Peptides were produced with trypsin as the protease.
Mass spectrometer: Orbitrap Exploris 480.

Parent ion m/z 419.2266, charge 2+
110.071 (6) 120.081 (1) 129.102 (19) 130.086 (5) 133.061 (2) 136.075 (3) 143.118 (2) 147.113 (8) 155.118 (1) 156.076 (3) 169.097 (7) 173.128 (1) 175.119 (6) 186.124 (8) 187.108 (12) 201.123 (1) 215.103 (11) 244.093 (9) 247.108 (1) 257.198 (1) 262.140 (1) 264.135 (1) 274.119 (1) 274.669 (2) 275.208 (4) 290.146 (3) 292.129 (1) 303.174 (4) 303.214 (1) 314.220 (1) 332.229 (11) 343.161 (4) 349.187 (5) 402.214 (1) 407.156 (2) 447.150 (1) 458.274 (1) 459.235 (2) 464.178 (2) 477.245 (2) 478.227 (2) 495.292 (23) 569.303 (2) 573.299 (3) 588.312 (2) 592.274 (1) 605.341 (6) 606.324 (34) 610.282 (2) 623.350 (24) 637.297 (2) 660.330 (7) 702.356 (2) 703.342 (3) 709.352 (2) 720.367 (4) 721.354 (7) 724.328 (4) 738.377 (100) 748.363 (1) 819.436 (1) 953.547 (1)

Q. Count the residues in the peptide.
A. The peptide is 7 residues long.

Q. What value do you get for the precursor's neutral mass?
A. From (m/z − 1.00728) × 2 we get 836.439 Da.

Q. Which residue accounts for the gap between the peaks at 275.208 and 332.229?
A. Between the peaks lies a gap of 57.021, matching glycine (G), for which the residue mass is 57.021.

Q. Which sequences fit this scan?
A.
1. VDQYGKK | near certain

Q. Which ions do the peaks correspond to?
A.
129.102: y1-H2O
130.086: y1-NH3
136.075: immonium Y
147.113: y1
186.124: internal GK
187.108: a2
215.103: b2
244.093: internal DQ
257.198: y2-H2O
264.135: internal QY-CO
275.208: y2
292.129: internal QY
314.220: y3-H2O
332.229: y3
343.161: b3
349.187: internal YGK
407.156: internal DQY
464.178: internal DQYG
477.245: internal QYGK
495.292: y4
606.324: y5-NH3
623.350: y5
720.367: y6-H2O
721.354: y6-NH3
738.377: y6